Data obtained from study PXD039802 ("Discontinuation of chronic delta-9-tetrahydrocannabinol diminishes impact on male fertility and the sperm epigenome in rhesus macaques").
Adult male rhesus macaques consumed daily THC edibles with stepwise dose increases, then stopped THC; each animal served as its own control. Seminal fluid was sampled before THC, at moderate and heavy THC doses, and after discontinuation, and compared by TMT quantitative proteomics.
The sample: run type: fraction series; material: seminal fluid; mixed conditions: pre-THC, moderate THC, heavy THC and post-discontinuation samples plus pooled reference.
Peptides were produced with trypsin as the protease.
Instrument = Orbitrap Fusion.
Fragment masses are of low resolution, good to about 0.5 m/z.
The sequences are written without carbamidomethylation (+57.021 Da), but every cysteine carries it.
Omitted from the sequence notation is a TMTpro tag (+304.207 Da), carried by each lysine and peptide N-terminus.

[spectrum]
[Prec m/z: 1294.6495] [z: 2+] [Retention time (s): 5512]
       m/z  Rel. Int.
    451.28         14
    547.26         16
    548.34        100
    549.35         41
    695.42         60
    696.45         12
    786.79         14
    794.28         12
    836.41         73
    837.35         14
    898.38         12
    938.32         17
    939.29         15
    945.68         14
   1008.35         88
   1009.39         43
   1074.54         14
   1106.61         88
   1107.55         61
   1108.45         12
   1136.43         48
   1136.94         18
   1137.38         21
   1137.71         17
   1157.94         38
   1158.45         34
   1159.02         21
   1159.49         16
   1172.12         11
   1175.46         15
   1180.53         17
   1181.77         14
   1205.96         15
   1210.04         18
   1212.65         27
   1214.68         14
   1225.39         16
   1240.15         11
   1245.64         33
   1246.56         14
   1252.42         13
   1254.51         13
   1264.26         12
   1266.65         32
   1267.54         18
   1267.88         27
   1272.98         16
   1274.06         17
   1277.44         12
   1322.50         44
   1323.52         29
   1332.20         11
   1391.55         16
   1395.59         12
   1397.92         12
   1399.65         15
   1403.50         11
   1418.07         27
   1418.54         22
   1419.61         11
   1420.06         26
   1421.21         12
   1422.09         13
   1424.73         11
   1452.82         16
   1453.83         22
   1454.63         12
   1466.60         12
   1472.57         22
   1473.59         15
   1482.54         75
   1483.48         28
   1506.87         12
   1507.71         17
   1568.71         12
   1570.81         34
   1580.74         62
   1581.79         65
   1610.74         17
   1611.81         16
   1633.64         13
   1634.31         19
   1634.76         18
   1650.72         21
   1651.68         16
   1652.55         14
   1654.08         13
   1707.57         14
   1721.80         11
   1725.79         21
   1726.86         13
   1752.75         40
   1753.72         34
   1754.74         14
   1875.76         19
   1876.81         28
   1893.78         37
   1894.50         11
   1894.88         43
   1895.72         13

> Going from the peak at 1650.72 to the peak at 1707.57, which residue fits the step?
Difference 56.85, in line with glycine (G) (residue mass 57.02).

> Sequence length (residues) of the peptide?
It has 19 residues.

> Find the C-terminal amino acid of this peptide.
Residue: lysine (K).

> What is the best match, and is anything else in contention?
LESSDGDGAWCPAGSVFPK
Confidence: confident

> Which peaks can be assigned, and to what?
451.28 y1; 547.26 b2; 548.34 y2; 549.35 y2 iso1; 695.42 y3; 696.45 y3 iso1; 836.41 b5; 837.35 b5 iso1; 1008.35 b7; 1009.39 b7 iso1; 1106.61 y8; 1107.55 y8 iso1; 1136.43 b9; 1266.65 y9; 1267.54 y9 iso1; 1322.50 b10; 1323.52 b10 iso1; 1452.82 y10; 1482.54 b11; 1483.48 b11 iso1; 1580.74 y12; 1581.79 y12 iso1; 1650.72 b13; 1651.68 b13 iso1; 1707.57 b14; 1752.75 y14; 1753.72 y14 iso1; 1875.76 b16-H2O; 1893.78 b16

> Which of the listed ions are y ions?
y1, y2, y3, y8, y9, y10, y12 and y14.

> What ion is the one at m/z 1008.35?
The identity of the m/z 1008.35 peak is b7: the first 7 residues (LESSDGD), charge 1+.

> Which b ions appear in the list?
b2, b5, b7, b9, b10, b11, b13, b14 and b16.

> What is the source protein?
Epithelial discoidin domain-containing receptor 1 (DDR1, F7BW77), residues 90 to 108; it is shared, with other genes numbering 1.